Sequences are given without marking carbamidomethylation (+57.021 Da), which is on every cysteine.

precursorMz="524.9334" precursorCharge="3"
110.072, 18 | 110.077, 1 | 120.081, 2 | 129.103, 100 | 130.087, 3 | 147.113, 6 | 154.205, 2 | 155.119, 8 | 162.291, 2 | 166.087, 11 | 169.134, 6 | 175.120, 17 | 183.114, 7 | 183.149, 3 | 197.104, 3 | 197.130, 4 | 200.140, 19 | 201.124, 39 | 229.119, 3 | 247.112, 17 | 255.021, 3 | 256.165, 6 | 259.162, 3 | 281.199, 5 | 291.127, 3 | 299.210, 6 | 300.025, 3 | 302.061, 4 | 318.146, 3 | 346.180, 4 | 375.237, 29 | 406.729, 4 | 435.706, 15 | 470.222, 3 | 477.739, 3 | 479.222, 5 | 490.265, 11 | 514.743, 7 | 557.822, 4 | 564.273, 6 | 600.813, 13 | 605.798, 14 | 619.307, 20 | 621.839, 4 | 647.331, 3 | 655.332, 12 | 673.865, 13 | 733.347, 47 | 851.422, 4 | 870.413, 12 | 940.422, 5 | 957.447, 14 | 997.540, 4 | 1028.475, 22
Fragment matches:
175.12  y1
375.24  y3
490.27  y4
619.31  y5
733.35  y6
870.41  y7
435.71  y7^2
957.45  y8
479.22  y8^2
1028.48  y9
514.74  y9^2
564.27  y10^2
200.14  b2
299.21  b3
477.74  b9^2
940.42  y8-NH3
470.22  y8-H2O^2
183.11  b2-NH3
281.20  b3-H2O
201.12  int TV
247.11  int VM[+15.9949]
346.18  int VM[+15.9949]V
110.07  imm(H)
Proposed sequence: AKVM[+15.9949]VASHNEDTVR, probability 0.99
PTMs: oxidation on M4
Molecular formula: C64H109N21O23S
Calculated monoisotopic mass: 1571.7726 Da
Intensity explained: 57%
Observed mass: 1571.778 Da
Residues whose order the peaks leave open: A1-K2, T12-V13

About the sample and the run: In terms of species, the sample is from Homo sapiens. Enzyme: trypsin. Fragmentation type: HCD.